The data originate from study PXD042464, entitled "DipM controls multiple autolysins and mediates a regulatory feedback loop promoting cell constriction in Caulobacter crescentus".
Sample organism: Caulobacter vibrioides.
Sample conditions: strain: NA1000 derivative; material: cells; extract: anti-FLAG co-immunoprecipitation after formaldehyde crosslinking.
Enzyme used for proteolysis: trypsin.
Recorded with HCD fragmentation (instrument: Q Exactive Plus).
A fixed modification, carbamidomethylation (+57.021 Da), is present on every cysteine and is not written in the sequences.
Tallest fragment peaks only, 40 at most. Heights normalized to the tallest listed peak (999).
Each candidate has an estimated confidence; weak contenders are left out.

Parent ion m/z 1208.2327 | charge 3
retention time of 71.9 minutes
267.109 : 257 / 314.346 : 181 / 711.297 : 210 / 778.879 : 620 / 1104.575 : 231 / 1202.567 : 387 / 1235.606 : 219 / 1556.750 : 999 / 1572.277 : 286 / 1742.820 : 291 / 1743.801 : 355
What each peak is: internal EH (267.109), b6 (711.297), y13(2+) (778.879), y9 (1104.575), precursor-17(3+) (1202.567), y10 (1235.606), y13 (1556.750), y15 (1742.820)
Call: VDEHTEAEEEAETLALLADPSHMQMSELELVR - 0.60